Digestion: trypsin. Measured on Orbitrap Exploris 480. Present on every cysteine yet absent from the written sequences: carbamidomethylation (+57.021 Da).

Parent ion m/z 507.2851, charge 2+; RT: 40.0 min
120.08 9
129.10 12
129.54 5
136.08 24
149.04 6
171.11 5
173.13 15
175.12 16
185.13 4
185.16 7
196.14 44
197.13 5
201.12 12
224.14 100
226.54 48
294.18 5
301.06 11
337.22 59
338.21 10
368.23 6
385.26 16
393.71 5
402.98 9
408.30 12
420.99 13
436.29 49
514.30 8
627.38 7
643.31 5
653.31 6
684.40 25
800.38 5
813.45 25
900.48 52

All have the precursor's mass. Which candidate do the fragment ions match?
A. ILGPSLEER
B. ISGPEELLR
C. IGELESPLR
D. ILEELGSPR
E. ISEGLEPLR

Candidate E: ISEGLEPLR. Tally of matched b and y ions: 2 for A, 4 for B, 4 for C, 2 for D and 8 for E.

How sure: 99%
Assigned peaks: 175.12 y1, 385.26 y3, 514.30 y4, 627.38 y5, 684.40 y6, 813.45 y7, 900.48 y8, 201.12 b2, 368.23 y3-NH3, 173.13 a2